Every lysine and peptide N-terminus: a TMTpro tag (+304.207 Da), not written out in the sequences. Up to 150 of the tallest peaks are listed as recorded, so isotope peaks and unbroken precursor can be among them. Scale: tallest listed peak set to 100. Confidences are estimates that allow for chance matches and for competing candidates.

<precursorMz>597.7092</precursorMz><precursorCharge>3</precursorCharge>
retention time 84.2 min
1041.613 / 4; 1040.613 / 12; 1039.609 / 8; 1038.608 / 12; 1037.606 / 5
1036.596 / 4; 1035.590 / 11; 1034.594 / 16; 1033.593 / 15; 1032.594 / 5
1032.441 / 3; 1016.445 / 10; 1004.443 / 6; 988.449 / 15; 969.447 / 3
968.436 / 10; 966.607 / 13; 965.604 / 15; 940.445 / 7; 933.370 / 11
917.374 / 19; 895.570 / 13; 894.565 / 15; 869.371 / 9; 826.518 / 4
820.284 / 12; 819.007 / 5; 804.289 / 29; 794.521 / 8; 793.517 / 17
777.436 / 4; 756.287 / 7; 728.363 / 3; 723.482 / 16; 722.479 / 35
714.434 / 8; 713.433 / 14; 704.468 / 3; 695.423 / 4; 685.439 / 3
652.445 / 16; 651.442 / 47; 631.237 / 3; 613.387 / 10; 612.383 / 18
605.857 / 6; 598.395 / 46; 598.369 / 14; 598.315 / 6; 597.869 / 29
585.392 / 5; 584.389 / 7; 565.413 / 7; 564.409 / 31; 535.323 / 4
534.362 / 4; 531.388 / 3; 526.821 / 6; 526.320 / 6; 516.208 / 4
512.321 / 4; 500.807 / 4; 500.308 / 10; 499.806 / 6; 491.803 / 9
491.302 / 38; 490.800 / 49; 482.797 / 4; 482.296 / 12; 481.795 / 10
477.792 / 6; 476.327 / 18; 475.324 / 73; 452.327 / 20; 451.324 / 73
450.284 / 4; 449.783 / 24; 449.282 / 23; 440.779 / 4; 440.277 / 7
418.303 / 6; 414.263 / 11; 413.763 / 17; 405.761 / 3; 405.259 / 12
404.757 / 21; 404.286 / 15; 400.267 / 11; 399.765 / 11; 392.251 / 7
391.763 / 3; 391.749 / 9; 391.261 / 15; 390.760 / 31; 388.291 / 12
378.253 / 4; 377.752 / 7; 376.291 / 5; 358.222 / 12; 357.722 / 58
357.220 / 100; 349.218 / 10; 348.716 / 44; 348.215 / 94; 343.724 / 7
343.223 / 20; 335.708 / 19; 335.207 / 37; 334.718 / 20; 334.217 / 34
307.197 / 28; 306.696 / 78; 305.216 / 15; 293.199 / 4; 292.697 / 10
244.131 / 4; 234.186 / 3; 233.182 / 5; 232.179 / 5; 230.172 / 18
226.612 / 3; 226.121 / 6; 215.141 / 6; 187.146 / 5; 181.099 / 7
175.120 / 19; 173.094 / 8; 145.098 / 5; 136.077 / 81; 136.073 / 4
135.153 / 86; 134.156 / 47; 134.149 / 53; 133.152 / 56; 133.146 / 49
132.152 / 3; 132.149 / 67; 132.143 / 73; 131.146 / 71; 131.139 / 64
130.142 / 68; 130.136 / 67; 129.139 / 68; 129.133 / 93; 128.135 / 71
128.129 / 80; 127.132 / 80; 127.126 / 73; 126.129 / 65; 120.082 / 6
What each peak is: reporter 126.129, reporter 127.126, reporter 127.132, reporter 128.129, reporter 128.135, reporter 129.133, reporter 129.139, reporter 130.136, reporter 130.142, reporter 131.139, reporter 131.146, reporter 132.143, reporter 132.149, reporter 132.152, reporter 133.146, reporter 133.152, reporter 134.149, reporter 134.156, reporter 135.153, AT-CO internal 145.098, AT internal 173.094, TI-CO internal 187.146, TI internal 215.141, ATA-H2O internal 226.121, ATA internal 244.131, tag ion 305.216, b3++ 306.696, b3++ 13C 307.197, b4-H2O++ 348.215, b4-H2O++ 13C 348.716, b4-H2O++ 13C2 349.218, b4++ 357.220, b4++ 13C 357.722, b4++ 13C2 358.222, a1+ 376.291, b1+ 404.286, b5-H2O++ 404.757, b5-H2O++ 13C 405.259, b5-H2O++ 13C2 405.761, b5++ 413.763, b5++ 13C 414.263, b6-H2O++ 440.277, b6-H2O++ 13C 440.779, b6++ 449.282, b6++ 13C 449.783, b6++ 13C2 450.284, y1+ 451.324, y1+ 13C 452.327, b2+ 475.324, b2+ 13C 476.327, b7-H2O++ 490.800, b7-H2O++ 13C 491.302, b7-H2O++ 13C2 491.803, b7++ 499.806, b8-H2O++ 526.320, b8-H2O++ 13C 526.821, b8++ 535.323, y2+ 564.409, y2+ 13C 565.413, a3+ 584.389, a3+ 13C 585.392, b3+ 612.383, b3+ 13C 613.387, y3+ 651.442, y3+ 13C 652.445, a4+ 685.439, b4-H2O+ 695.423, y4-H2O+ 704.468, b4+ 713.433, b4+ 13C 714.434, y4+ 722.479, y4+ 13C 723.482, y5+ 793.517, y5+ 13C 794.521, b5+ 826.518, y6+ 894.565, y6+ 13C 895.570, y7+ 965.604, y7+ 13C 966.607
Ranked matches:
* VAHTIATAASLK (confidence 0.99)
PTMs: only the fixed ones | Calculated monoisotopic mass: 1790.0911 Da | Explained intensity: 75% | Cleavages seen: 11 of 11 | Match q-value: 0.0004 | Protein match: Voltage-dependent T-type calcium channel subunit alpha-1H (Cacna1h, O88427) | Protein positions: 592-603 | Measured neutral mass: 1790.106 Da

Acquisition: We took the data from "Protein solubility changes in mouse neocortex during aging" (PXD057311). Source organism: Mus musculus. Sample conditions: run type: fraction series; material: neocortex; fraction: basic pH fraction 30. Digest: trypsin. Fragmentation: HCD; instrument: Orbitrap Exploris 480.